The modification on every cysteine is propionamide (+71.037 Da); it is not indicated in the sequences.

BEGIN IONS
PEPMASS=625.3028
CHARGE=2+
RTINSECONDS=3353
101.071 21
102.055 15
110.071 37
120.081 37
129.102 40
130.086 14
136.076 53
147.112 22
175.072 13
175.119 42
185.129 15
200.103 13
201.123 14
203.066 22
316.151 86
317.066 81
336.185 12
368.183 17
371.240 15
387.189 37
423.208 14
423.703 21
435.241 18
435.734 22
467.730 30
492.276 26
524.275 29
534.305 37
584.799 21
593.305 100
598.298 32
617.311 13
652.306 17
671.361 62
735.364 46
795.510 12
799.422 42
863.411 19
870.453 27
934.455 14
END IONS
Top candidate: SDLAQHYLM[+15.9949]R, confident
Elemental formula: C53H84N16O17S; Calculated monoisotopic mass: 1248.5921 Da; Precursor error: -0.8 ppm; Taxon: Bos taurus; Specificity: one end was not made by the enzyme; Order not fixed by the main ion series: S1-D2, L8-M9
Ion assignments: 175.119: y1 +R, 435.241: y3 +LM[+15.9949], 598.298: y4 +Y, 735.364: y5 +H, 368.183: y5^2+, 863.411: y6 +Q, 934.455: y7 +A, 467.730: y7^2+, 524.275: y8^2+ +L, 203.066: b2 +SD, 316.151: b3 +L, 387.189: b4 +A, 652.306: b6 +QH, 371.240: y3-64, 534.305: y4-64, 671.361: y5-64, 336.185: y5-64^2+, 799.422: y6-64, 423.703: y6-17^2+, 870.453: y7-64, 435.734: y7-64^2+, 492.276: y8-64^2+, 175.072: a2, 593.305: precursor-64^2+, 185.129: internal-LA, 200.103: internal-AQ, 101.071: imm. Q, 110.071: imm. H, 136.076: imm. Y

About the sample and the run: Organism: Bos taurus. Experimental condition: strain: German Holstein; material: kidney cortex and medulla; medium: total mixed ration, 15% crude protein. Enzyme: trypsin. Instrument | Q Exactive HF.